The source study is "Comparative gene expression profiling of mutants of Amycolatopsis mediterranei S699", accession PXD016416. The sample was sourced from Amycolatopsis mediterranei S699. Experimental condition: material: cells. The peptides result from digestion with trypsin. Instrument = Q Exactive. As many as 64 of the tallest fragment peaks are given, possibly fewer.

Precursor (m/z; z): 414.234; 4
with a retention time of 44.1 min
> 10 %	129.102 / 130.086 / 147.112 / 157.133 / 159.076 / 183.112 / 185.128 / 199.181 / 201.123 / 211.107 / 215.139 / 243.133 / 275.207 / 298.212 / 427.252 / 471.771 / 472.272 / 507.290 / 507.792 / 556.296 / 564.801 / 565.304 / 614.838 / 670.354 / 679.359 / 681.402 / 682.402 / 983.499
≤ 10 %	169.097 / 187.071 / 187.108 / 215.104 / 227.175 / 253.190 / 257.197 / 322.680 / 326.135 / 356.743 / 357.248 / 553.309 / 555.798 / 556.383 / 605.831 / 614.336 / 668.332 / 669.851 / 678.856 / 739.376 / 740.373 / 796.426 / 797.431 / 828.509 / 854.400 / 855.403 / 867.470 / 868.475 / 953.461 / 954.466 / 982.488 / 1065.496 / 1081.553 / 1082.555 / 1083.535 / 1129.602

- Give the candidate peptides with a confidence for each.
  ALIEVDADDRPALKK
Confidence: 99%

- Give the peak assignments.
  129.102 y1-18, 130.086 y1-17, 147.112 y1, 157.133 a2, 185.128 b2, 257.197 y2-18, 275.207 y2, 298.212 b3, 356.743 y6^2, 427.252 b4, 471.771 y8^2, 507.290 y9^2, 555.798 y10-18^2, 556.296 y10-17^2, 556.383 y5, 564.801 y10^2, 614.336 y11^2, 669.851 y12-18^2, 678.856 y12^2

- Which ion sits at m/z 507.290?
  m/z 507.290 is identified as y9^2, representing the last 9 residues (ADDRPALKK), charge 2+.

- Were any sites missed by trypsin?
  Yes: after K14 (1 in all).